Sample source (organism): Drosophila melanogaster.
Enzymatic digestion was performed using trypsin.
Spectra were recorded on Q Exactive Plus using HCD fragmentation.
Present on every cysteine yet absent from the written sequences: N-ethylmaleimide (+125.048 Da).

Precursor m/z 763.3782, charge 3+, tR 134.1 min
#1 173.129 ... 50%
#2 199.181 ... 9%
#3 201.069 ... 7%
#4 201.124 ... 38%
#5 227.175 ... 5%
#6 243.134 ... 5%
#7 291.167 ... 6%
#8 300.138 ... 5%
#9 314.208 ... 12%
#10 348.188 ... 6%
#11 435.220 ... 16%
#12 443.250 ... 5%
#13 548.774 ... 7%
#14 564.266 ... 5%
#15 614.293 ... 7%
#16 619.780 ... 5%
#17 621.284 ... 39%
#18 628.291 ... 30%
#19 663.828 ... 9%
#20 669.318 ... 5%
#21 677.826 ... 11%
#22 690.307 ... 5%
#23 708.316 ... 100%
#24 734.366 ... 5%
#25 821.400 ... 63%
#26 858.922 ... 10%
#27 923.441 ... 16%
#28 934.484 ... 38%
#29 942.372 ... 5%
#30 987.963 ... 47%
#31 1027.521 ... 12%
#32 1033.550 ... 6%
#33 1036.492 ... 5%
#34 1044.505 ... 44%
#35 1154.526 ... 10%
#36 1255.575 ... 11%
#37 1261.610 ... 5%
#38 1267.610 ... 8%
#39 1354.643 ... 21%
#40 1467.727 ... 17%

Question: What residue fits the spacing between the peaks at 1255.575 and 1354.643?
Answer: It works out to 99.068, which fits valine (V) (residue mass 99.068).

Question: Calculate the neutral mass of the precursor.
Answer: 2287.113 Da, calculated as (m/z − 1.00728) × 3.

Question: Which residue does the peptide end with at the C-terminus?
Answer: K, that is, lysine.

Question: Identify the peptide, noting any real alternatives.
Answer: SLIEENRGQCVLISGESGSGK, 99%

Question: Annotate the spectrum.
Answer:
291.167 y(3)
348.188 y(4)
435.220 y(5)
564.266 y(6)
621.284 y(7)
708.316 y(8)
821.400 y(9)
934.484 y(10)
1033.550 y(11)
1261.610 y(12)
858.922 y(16)++
923.441 y(17)++
987.963 y(18)++
1044.505 y(19)++
201.124 b(2)
314.208 b(3)
443.250 b(4)
1027.521 b(9)
1255.575 b(10)
628.291 b(10)++
1354.643 b(11)
677.826 b(11)++
1467.727 b(12)
734.366 b(12)++
690.307 y(8)-H2O
619.780 b(10)-NH3++
173.129 a(2)
199.181 internal LI-CO
227.175 internal LI
243.134 internal IE

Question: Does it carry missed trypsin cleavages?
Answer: 1 missed, following R7.

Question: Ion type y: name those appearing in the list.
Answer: y3, y4, y5, y6, y7, y8, y9, y10, y11, y12, y16, y17, y18 and y19.

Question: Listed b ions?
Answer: b2, b3, b4, b9, b10, b11 and b12.